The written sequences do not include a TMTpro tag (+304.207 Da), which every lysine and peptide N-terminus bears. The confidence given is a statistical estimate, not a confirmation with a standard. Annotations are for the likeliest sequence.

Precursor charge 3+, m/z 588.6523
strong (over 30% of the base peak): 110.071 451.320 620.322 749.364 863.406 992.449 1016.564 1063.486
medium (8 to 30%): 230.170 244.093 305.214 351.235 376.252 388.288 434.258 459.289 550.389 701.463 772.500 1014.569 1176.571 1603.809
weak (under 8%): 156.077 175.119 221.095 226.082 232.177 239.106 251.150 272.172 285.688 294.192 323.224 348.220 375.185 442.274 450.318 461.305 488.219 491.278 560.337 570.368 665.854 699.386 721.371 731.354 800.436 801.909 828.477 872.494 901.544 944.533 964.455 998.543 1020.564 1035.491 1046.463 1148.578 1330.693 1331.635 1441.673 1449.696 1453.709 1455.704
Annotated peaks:
- 451.32: y1
- 992.45: b6
- 1063.49: b7
- 749.36: b4
- 863.41: b5
- 620.32: b3
- 110.07: H immonium
- 305.21: cleaved tag
- 434.26: b1
- 1176.57: b8
- 701.46: y3
- 772.50: y4
- 244.09: EN internal
- 351.24: y3^2+
- 491.28: b2
- 570.37: y2-18
- 964.46: a6
- 226.08: EN-18 internal
- 731.35: b4-18
- 1035.49: a7
- 721.37: a4
- 251.15: LH internal
- 442.27: y5-18^2+
- 1046.46: b7-17
- 1148.58: a8
- 1330.69: y9
- 901.54: y5
- 665.85: y9^2+
Peptide: EGEENEALHK
Probability: 99%
Modifications: only the fixed ones
Precursor error: +0.2 ppm
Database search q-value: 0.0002
Taxon: Mus musculus

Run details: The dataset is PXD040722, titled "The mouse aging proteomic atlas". Organism(s): Mus musculus. Sample conditions: strain: C57BL/6J; genotype: wild type; mixed in run: ages 6, 15, 24 and 30 months. The peptides come from proteins digested with trypsin. Mass spectrometer used: Orbitrap Fusion Lumos.